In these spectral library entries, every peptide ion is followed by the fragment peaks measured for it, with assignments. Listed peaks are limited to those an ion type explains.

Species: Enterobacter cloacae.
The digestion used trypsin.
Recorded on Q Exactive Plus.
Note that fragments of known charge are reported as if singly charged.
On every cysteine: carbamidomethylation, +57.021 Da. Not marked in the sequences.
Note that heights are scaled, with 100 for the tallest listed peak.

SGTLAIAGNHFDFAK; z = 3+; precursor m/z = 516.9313
110.07(20.6) = imm. H;
117.07(6.6) = a(2);
120.08(34.0) = imm. F;
129.10(29.3) = y(1)-H2O;
130.09(20.0) = y(1)-NH3;
145.06(13.6) = b(2);
147.11(27.8) = y(1);
200.14(4.5) = y(2)-H2O;
201.12(3.9) = y(2)-NH3;
218.11(3.5) = a(3);
218.15(11.3) = y(2);
228.10(13.6) = b(3)-H2O;
246.11(19.0) = b(3);
268.17(4.2) = int. TLA-H2O;
286.18(4.8) = int. TLA;
298.21(4.3) = int. LAI;
313.19(19.9) = int. AIAG;
341.18(4.2) = b(4)-H2O;
365.22(12.3) = y(3);
412.22(5.6) = b(5)-H2O;
480.25(5.7) = y(4);
627.31(13.3) = y(5);
652.35(4.2) = y(12)^2+;
764.38(10.7) = y(6);
935.44(39.2) = y(8);
989.45(11.2) = y(9)-NH3;
1006.48(100.0) = y(9);
1119.56(33.4) = y(10);
1173.57(4.2) = y(11)-NH3;
1190.60(44.1) = y(11)
Estimated confidence: 99%

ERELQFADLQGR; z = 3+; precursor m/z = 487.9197
101.07(16.0) = imm. Q;
102.06(4.3) = a(1);
112.09(4.8) = imm. R-NH3;
120.08(91.9) = imm. F;
158.09(5.0) = y(1)-NH3;
159.08(2.6) = int. AD-CO;
175.12(30.2) = y(1);
187.07(3.5) = int. AD;
191.12(6.9) = int. FA-CO;
215.14(12.1) = int. EL-CO;
219.11(5.0) = int. FA;
232.14(14.4) = y(2);
242.15(5.3) = int. LQ;
243.13(12.4) = int. EL;
286.15(3.4) = b(2);
328.67(5.1) = b(5)^2+;
334.14(5.0) = int. FAD;
343.17(6.3) = y(3)-NH3;
357.18(2.5) = int. DLQ;
360.20(26.1) = y(3);
397.18(5.4) = b(3)-H2O;
415.19(9.1) = b(3);
473.28(52.5) = y(4);
500.29(5.3) = a(4);
510.27(8.9) = b(4)-H2O;
527.30(7.0) = int. RELQ;
528.28(29.2) = b(4);
571.28(5.4) = y(5)-NH3;
588.31(100.0) = y(5);
628.34(15.6) = a(5);
638.33(3.4) = b(5)-H2O;
656.34(77.6) = b(5);
659.35(47.1) = y(6);
775.41(15.4) = a(6);
786.38(4.8) = b(6)-NH3;
803.40(28.9) = b(6);
806.42(37.5) = y(7);
874.43(4.3) = b(7);
972.44(3.7) = b(8)-NH3;
989.47(13.0) = b(8)
Estimated confidence: 99%

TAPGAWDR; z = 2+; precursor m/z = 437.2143
70.07(60.3) = imm. P;
74.06(41.2) = a(1);
88.04(3.7) = imm. D;
112.09(4.2) = imm. R-NH3;
145.10(57.5) = a(2);
155.08(11.7) = b(2)-H2O;
158.09(3.9) = y(1)-NH3;
173.09(28.1) = b(2);
175.12(62.0) = y(1);
226.12(4.6) = int. APG;
476.23(16.1) = y(3);
527.23(2.0) = int. PGAWD;
547.27(9.9) = y(4);
604.29(57.6) = y(5);
701.34(100.0) = y(6)
Estimated confidence: 98%